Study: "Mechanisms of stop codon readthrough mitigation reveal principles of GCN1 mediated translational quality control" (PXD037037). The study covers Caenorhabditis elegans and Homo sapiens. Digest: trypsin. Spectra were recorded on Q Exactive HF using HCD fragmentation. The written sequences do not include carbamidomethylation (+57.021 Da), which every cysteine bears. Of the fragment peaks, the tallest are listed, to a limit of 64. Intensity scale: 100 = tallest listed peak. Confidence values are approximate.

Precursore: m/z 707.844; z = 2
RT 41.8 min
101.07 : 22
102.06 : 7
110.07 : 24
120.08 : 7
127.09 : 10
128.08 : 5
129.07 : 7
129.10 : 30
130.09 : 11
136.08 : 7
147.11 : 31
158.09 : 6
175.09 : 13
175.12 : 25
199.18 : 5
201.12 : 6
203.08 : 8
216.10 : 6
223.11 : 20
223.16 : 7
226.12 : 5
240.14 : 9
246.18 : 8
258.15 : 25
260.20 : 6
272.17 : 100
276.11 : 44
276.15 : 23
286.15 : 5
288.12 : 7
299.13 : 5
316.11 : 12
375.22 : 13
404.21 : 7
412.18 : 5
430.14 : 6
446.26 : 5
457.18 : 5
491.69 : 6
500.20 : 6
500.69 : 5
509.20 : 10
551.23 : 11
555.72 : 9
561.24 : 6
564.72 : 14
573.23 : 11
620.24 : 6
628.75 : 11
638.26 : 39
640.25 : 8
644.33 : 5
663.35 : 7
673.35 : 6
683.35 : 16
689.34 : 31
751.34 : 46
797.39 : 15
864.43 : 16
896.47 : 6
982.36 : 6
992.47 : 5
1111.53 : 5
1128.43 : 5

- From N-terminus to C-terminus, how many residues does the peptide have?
  14 amino acid residues.

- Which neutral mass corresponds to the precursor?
  1413.673 Da. Working: subtract the proton mass 1.00728 from the m/z, then multiply by 2.

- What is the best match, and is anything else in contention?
  AMTGSAVNPQADPR (99%)

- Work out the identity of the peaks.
  272.17 [y2] | 258.15 [SAV internal] | 175.12 [y1] | 101.07 [imm. Q] | 683.35 [y6] | 797.39 [y7] | 175.09 [a2] | 240.14 [SAV-18 internal] | 203.08 [b2] | 896.47 [y8] | 158.09 [y1-17] | 216.10 [GSA internal] | 412.18 [PQAD internal]

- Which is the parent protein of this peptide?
  ER membrane protein complex subunit 3 (emc-3, Q9U1X6, Caenorhabditis elegans), residues 202 to 215.

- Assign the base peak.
  The signal at m/z 272.17 corresponds to y2, namely the last 2 residues (PR), charge 1+.

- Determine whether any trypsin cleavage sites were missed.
  It has none.